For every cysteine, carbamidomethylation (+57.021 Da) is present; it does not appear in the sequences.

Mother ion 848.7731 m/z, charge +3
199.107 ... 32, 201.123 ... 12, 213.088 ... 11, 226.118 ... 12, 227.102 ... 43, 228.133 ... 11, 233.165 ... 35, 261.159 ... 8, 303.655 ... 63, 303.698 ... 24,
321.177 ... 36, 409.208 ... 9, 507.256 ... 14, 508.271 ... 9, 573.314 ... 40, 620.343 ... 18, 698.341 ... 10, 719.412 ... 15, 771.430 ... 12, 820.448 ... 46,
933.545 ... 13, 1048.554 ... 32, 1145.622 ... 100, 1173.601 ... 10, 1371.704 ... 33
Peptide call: FLNTLDNIGNAPEPN(+0.98)LTVLWSSK (prob. 0.90)
Modified residues: deamidation on N15
Formula: C115H178N28O37
Calculated monoisotopic mass: 2543.2908 Da
Mass error: +2.6 ppm
From protein: Formate acetyltransferase (pfl, Q59934)
Protein's organism: Streptococcus mutans
Ion assignments:
1145.62: y10
820.45: y7
227.10: internal-PE
573.31: y10 2+
321.18: y3
233.17: a2
1371.70: y12
199.11: internal-PE-CO
1048.55: y9
620.34: y5
719.41: y6
507.26: y4
933.55: y8
201.12: internal-TV
228.13: internal-LN
213.09: internal-PN(+0.98)
1173.60: b11
261.16: b2

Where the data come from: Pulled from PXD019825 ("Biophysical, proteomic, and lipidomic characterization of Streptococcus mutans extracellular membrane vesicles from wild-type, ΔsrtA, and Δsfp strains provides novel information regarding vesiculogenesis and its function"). Sample origin: Streptococcus mutans serotype C. Recorded for this sample: material: cytoplasmic membrane; medium: Terleckyj defined medium; genotype: wild type. Enzymatic digestion was performed using trypsin. Spectra from Q Exactive HF.